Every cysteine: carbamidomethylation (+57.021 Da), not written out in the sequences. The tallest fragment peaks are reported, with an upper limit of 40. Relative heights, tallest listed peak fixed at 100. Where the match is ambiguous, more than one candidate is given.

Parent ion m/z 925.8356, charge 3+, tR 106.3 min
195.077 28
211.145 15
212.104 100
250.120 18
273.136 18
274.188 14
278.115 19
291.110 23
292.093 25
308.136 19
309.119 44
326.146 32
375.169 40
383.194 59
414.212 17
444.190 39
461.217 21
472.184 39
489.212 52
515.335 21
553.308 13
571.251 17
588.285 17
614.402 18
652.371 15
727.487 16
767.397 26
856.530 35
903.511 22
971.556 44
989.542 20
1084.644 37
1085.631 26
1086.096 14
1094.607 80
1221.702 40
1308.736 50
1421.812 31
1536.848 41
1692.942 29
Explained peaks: b2-NH3 at 195.077; int. PL at 211.145; b2 at 212.104; int. NY-CO at 250.120; y2 at 274.188; int. NY at 278.115; b3-H2O at 308.136; b3-NH3 at 309.119; b3 at 326.146; int. PNY at 375.169; int. PLGD at 383.194; a4 at 461.217; b4-NH3 at 472.184; b4 at 489.212; y4 at 515.335; b5-NH3 at 571.251; b5 at 588.285; y5 at 614.402; y6 at 727.487; y7 at 856.530; y16^2 at 903.511; y8 at 971.556; y18^2 at 989.542; y9 at 1084.644; y20-NH3^2 at 1086.096; y20^2 at 1094.607; y10 at 1221.702; y11 at 1308.736; y12 at 1421.812; y13 at 1536.848; y15 at 1692.942
Rank 1: NPNYVPLGDLGVDLSHLDELVQIVR (99%)
Chemical formula: C124H199N33O39
Calculated monoisotopic mass: 2774.4603 Da
Precursor error: +8.9 ppm
Share of listed intensity explained: 84%
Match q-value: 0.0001
Observed mass: 2774.485 Da

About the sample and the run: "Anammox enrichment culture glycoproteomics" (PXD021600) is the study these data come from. Species listed for the study: Candidatus Kuenenia stuttgartensis and Candidatus Brocadia sapporoensis. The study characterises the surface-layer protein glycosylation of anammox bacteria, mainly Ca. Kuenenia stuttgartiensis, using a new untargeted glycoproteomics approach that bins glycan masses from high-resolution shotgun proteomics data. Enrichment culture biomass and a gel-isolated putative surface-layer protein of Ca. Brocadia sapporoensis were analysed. Recorded for this sample: material: enrichment culture biomass. Protease used: trypsin. Data were collected with HCD fragmentation on Q Exactive.